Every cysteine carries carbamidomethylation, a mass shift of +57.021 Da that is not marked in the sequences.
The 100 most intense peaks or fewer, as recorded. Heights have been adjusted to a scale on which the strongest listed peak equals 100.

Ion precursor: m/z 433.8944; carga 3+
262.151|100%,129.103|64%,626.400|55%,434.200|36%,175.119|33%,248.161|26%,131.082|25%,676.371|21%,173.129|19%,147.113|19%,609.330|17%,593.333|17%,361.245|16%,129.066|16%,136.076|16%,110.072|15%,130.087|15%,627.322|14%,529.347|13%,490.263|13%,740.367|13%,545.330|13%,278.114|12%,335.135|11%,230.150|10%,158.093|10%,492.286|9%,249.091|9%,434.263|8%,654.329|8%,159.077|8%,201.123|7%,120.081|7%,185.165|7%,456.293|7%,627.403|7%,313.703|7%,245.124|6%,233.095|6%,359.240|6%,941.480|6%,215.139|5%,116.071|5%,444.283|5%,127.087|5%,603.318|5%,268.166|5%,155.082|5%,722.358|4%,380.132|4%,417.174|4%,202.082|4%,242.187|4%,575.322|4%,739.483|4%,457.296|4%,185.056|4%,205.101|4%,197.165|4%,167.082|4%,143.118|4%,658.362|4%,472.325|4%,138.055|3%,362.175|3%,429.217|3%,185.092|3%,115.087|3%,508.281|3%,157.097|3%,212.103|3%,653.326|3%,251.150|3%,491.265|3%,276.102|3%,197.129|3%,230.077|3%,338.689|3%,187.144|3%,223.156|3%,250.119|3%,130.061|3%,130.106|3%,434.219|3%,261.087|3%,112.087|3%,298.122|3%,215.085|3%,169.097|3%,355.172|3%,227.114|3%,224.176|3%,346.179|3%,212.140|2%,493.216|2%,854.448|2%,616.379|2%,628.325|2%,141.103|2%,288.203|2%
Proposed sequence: SASLSNLHSLDR 90%
Monoisotopic mass: 1298.6579 Da | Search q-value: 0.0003 | Measured neutral mass: 1298.661 Da | Stretches of unproven order: S1-A2, S3-L4, N6-L7, S9-D11
Peak labels:
y1: 175.119
a2: 131.082
Imm-H: 110.072
y5: 627.322
y4: 490.263
y1-NH3: 158.093
b2: 159.077
y8: 941.480
y4 M+1: 491.265
Imm-R-NH3: 112.087
y7: 854.448
y5 M+1: 628.325

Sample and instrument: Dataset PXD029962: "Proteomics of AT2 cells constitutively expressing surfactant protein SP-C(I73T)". The biological source of the sample is Mus musculus. Sample details: strain: C57BL/6J; material: isolated lung alveolar type 2 cells; genotype: Sftpc I73T knock-in (I73T/CreERT). Proteins were cut into peptides with trypsin. Instrument and fragmentation method: Q Exactive HF, HCD.